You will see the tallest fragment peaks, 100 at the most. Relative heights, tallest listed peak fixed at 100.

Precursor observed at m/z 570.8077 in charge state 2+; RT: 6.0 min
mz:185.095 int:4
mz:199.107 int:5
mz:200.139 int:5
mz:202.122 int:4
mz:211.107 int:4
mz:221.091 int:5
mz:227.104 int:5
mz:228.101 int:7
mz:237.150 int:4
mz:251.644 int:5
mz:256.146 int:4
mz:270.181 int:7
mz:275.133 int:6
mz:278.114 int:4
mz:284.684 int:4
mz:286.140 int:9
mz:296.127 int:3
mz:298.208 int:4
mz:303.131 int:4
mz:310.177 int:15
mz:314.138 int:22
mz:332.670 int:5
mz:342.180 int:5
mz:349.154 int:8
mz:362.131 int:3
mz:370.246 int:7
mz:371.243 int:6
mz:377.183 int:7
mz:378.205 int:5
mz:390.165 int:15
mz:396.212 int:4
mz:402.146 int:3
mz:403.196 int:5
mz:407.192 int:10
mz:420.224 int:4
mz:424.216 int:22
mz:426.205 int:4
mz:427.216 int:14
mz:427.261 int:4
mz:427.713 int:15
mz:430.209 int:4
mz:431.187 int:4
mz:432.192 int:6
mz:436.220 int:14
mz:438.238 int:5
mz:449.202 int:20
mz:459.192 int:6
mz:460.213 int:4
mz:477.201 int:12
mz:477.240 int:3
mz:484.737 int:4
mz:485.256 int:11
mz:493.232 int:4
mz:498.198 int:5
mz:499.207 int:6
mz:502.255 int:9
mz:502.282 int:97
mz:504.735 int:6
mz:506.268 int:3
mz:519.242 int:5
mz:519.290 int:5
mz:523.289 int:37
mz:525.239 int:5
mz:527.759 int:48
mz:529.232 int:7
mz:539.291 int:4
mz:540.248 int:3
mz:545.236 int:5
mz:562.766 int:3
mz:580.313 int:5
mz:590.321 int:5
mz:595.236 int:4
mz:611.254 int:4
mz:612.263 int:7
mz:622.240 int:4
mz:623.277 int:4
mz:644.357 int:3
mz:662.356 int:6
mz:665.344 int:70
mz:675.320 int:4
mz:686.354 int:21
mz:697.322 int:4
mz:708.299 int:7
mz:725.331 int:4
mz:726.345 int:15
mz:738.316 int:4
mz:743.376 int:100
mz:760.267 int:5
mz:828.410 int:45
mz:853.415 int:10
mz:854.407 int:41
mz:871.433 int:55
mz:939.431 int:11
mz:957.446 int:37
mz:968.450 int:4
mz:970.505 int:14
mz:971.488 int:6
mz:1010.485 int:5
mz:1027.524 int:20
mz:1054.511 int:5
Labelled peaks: 310.177 y2 | 424.216 y3 | 523.289 y4 | 686.354 y5 | 743.376 y6 | 871.433 y7 | 436.220 y7^2 | 970.505 y8 | 1027.524 y9 | 270.181 b3 | 407.192 y3-NH3 | 726.345 y6-NH3 | 854.407 y7-NH3 | 477.240 y8-NH3^2 | 438.238 b5-NH3 | 342.180 int. GVQG | 349.154 int. QGY | 377.183 int. YVN | 540.248 int. YVNY
Call: LGVQGYVNYK - near certain, 99%
PTMs: none
Elemental formula: C53H81N13O15
Calculated monoisotopic mass: 1139.5975 Da
Precursor error: +2.9 ppm
Bond coverage: 8 of 9
Protein: DUF7907 domain-containing protein (CHGG_06100, Q2H5G5)
Protein positions: 220-229
Protein's organism: Chaetomium globosum
Observed mass: 1139.601 Da

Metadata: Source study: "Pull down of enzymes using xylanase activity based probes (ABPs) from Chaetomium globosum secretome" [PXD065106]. The sample analysed here came from Chaetomium globosum. Experimental condition: material: secretome; medium: Mandels medium with 10 g/L arabinoxylan; extract: streptavidin bead pull-down, tryptic digest. Digestion enzyme: trypsin. Data acquired on timsTOF HT.